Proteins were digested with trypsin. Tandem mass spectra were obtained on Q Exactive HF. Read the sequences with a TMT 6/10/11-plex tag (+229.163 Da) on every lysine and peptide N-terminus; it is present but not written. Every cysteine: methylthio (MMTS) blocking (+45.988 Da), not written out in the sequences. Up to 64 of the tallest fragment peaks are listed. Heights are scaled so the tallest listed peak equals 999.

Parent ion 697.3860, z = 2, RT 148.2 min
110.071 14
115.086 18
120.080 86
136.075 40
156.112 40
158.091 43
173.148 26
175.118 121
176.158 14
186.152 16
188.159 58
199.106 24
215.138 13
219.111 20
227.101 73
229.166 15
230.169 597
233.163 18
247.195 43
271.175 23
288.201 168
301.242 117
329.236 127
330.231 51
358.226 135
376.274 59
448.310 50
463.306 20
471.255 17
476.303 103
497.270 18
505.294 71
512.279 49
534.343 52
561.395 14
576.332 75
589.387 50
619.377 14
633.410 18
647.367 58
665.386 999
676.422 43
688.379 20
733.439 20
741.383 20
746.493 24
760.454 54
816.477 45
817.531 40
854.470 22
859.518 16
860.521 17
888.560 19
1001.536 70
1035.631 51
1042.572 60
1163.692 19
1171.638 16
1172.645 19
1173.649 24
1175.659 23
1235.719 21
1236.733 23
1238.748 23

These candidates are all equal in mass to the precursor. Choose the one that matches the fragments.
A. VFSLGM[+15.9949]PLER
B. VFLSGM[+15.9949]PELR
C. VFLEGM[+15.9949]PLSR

B. Per candidate, the matched b and y ions number 5 for A, 7 for B and 4 for C.

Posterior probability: 99%
Peak assignments: 175.118 y1 | 288.201 y2 | 329.236 b1 | 476.303 b2 | 589.387 b3 | 676.422 b4 | 733.439 b5 | 158.091 y1-NH3 | 271.175 y2-NH3 | 497.270 y4-NH3 | 741.383 y7-CH4SO | 854.470 y8-CH4SO | 1001.536 y9-CH4SO | 816.477 b6-CH4SO | 1042.572 b8-CH4SO | 301.242 a1 | 448.310 a2 | 561.395 a3 | 665.386 precursor-CH4SO++ | 688.379 precursor-H2O++ | 120.080 immonium F | 230.169 intact tag
Looks chimeric with: QFAALVASK (2+), giving 376.274 y1 | 463.306 y2 | 505.294 b2 | 534.343 y3 | 576.332 b3 | 633.410 y4 | 647.367 b4 | 746.493 y5 | 760.454 b5 | 817.531 y6 | 859.518 b6 | 888.560 y7 | 1035.631 y8